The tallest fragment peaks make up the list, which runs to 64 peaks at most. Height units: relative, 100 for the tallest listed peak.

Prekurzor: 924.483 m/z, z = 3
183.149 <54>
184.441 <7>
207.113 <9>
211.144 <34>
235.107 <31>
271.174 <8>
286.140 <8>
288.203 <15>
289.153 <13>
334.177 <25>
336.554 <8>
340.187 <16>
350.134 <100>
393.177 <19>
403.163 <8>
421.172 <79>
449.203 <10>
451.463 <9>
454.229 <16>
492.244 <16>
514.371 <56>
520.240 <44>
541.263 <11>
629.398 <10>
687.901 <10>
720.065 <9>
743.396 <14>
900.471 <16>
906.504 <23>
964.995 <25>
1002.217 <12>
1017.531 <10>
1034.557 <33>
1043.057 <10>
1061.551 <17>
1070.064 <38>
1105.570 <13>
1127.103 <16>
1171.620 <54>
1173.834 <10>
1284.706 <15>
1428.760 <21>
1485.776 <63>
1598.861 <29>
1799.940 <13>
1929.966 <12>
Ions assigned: 183.149 int IP-CO, 207.113 int YA-CO, 211.144 int IP, 235.107 int YA, 271.174 y2-NH3, 288.203 y2, 334.177 int YAV, 340.187 int PIE, 350.134 b3, 393.177 a4, 403.163 b4-H2O, 421.172 b4, 449.203 int DYAV, 454.229 int PIEN, 492.244 a5, 514.371 y4, 520.240 b5, 541.263 int PIENS, 629.398 y5, 743.396 y13^2+, 900.471 y16^2+, 906.504 y7, 964.995 y17^2+, 1017.531 y8-NH3, 1034.557 y8, 1061.551 y19-NH3^2+, 1070.064 y19^2+, 1171.620 y9, 1284.706 y10, 1428.760 y12, 1485.776 y13, 1598.861 y14, 1799.940 y16
Proposed peptide: ADYAVIPIENSLGGSIHQNYDLLLR - 0.98
Modified residues: none
Formula: C124H195N33O39
Theoretical neutral mass: 2770.4290 Da
Intensity explained: 87%
Protein match: Prephenate dehydratase (pheA, Q8KBW6)
Protein's organism: Chlorobaculum tepidum

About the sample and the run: Species of origin: Chlorobaculum tepidum TLS. Conditions of this sample: material: whole cell lysate; time: 20 hours post incubation. Proteins were digested with trypsin. Fragmentation used: HCD.